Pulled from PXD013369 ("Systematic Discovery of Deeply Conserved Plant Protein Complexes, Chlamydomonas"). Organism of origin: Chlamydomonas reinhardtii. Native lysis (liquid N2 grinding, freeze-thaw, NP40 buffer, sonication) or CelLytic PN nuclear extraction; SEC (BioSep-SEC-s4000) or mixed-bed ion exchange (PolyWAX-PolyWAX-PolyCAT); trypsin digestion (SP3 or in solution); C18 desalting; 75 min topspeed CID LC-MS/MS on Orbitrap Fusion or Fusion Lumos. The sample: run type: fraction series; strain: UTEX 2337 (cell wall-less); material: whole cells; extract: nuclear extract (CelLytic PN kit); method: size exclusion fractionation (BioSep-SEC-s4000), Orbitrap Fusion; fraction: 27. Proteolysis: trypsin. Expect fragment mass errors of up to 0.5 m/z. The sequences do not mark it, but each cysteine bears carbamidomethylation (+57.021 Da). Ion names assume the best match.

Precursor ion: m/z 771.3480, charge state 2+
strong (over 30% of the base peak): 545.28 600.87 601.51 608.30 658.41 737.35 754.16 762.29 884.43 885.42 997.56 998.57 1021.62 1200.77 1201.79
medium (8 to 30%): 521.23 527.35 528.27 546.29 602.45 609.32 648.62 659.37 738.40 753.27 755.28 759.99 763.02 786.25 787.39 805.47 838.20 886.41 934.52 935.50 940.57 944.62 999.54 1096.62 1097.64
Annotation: 884.43 (y6+), 997.56 (y7+), 998.57 (y7+ isotope), 885.42 (y6+ isotope), 762.29 (precursor-H2O++), 608.30 (y4+), 658.41 (b6+), 1021.62 (b9+), 737.35 (y5+), 545.28 (b5+), 1096.62 (y8+), 934.52 (b8+), 521.23 (y3+), 805.47 (b7+), 738.40 (y5+ isotope), 659.37 (b6+ isotope), 609.32 (y4+ isotope), 1097.64 (y8+ isotope), 527.35 (b5-H2O+), 546.29 (b5+ isotope), 935.50 (b8+ isotope), 648.62 (y10++)
Ranking:
  MDAQVIFESCWR (99%)
Molecular formula: C67H100N18O20S2 | Theoretical neutral mass: 1540.6803 Da | Mass error: +0.8 ppm | Bond coverage: 7 of 11 | From protein: adenylate kinase (CHLRE_07g325723v5, A8JH21) | Location: 109-120 | Precursor neutral mass: 1540.681 Da